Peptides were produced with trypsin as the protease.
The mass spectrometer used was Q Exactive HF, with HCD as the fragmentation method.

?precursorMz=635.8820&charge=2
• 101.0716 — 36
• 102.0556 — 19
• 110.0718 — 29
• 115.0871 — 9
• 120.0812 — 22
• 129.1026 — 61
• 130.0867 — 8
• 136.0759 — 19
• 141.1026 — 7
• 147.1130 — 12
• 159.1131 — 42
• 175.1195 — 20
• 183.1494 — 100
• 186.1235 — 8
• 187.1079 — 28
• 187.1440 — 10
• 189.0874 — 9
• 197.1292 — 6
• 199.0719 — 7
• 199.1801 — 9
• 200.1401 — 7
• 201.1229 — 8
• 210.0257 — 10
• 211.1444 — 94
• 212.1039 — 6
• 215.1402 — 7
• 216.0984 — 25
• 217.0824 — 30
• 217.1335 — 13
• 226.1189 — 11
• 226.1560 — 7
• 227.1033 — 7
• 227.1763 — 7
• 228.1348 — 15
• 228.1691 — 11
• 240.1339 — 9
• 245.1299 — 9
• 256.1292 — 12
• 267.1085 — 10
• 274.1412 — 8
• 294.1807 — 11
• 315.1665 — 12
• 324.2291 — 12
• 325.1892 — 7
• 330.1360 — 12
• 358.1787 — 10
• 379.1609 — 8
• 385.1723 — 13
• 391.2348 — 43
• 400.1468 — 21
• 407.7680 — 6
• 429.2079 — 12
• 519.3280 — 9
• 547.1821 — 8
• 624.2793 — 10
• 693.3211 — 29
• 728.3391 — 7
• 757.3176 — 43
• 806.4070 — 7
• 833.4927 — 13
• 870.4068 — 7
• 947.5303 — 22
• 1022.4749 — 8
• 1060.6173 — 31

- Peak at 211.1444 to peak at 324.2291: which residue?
  They sit 113.0847 apart, and that matches leucine or isoleucine (L/I) (residue mass 113.0841).

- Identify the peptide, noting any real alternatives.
  PIINSQVKPFK
Match confidence: 99%

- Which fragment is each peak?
  147.1130 is y1; 294.1807 is y2; 391.2348 is y3; 519.3280 is y4; 833.4927 is y7; 947.5303 is y8; 1060.6173 is y9; 211.1444 is b2; 324.2291 is b3; 129.1026 is y1-H2O; 130.0867 is y1-NH3; 183.1494 is a2; 315.1665 is internal INS; 429.2079 is internal NSQV; 101.0716 is imm. Q; 120.0812 is imm. F

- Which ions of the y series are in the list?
  y1, y2, y3, y4, y7, y8 and y9.